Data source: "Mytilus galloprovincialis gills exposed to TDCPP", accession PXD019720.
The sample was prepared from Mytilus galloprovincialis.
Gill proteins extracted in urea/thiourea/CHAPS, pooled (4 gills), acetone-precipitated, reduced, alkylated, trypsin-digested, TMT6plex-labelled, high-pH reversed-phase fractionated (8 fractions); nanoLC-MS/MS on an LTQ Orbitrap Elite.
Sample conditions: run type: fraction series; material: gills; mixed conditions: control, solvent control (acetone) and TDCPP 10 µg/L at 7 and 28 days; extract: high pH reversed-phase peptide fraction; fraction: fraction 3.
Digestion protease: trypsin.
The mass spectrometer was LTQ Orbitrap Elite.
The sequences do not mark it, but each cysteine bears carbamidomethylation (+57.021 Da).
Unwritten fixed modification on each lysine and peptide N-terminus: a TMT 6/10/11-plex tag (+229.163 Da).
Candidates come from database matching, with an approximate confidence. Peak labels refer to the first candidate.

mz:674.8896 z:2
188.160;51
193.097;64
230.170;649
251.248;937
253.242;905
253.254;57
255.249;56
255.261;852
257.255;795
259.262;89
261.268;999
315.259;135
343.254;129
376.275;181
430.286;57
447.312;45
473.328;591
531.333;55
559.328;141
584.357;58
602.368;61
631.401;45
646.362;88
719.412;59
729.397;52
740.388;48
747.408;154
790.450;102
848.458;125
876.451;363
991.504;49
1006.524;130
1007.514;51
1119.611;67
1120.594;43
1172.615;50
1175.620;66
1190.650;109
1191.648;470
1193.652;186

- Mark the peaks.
  230.170 → intact tag
315.259 → a_1
343.254 → b_1
376.275 → y_1
430.286 → b_2
473.328 → y_2
531.333 → a_3
559.328 → b_3
584.357 → y_3-H2O
602.368 → y_3
646.362 → b_4
719.412 → a_5
729.397 → b_5-H2O
747.408 → b_5
790.450 → y_5
848.458 → a_6
876.451 → b_6
1006.524 → y_7

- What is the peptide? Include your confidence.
  LSESTEPK [almost certain, 99%]

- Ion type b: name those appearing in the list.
  b1, b2, b3, b4, b5 and b6.

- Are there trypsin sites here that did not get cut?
  None present.